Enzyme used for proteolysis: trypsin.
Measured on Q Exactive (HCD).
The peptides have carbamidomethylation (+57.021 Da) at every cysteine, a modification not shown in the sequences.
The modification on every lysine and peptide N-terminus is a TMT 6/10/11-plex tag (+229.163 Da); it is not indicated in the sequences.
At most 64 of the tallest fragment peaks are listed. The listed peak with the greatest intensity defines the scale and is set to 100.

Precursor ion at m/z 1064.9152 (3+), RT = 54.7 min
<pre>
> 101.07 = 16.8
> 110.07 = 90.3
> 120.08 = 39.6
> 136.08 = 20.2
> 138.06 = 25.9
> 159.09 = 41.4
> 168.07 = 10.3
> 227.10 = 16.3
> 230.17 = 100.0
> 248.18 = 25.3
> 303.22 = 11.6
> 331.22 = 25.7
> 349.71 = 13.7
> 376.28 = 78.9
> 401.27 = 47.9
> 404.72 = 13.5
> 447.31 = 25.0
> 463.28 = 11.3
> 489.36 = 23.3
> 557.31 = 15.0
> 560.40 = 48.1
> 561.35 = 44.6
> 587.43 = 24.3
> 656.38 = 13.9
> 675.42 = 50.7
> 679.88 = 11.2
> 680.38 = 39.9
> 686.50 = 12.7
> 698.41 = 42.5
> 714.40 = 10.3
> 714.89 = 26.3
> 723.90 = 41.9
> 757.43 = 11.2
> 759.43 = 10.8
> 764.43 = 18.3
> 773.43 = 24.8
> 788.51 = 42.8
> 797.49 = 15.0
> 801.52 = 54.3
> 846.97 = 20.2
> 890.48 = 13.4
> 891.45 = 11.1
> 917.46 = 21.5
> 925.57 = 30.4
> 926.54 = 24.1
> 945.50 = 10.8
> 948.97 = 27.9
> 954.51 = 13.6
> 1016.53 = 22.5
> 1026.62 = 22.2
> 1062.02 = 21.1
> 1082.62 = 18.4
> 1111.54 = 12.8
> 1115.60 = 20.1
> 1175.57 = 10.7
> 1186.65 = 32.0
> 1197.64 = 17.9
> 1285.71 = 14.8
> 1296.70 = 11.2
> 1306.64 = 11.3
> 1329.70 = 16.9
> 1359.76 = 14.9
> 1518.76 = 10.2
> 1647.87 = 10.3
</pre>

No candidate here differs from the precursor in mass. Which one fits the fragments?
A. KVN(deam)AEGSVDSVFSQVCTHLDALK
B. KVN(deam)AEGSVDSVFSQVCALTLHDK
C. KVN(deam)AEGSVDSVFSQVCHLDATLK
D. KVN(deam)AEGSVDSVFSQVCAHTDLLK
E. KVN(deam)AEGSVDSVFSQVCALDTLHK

Option A: KVN(deam)AEGSVDSVFSQVCTHLDALK. Ion types: b and y; matched: 21 for A, 16 for B, 17 for C, 17 for D and 16 for E.

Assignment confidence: 0.99
Peak annotations: 101.07 Imm-Q, 110.07 Imm-H, 120.08 Imm-F, 230.17 whole tag, 376.28 y1, 401.27 b3 2+, 489.36 y2, 560.40 y3, 587.43 b1, 675.42 y4, 680.38 b9 2+, 686.50 b2, 714.89 b10-H2O 2+, 723.90 b10 2+, 764.43 b11-H2O 2+, 773.43 b11 2+, 788.51 y5, 801.52 b3, 846.97 b12 2+, 890.48 b13 2+, 925.57 y6, 945.50 b14-H2O 2+, 954.51 b14 2+, 1026.62 y7, 1186.65 y8, 1285.71 y9, 1359.76 b9, 1647.87 y12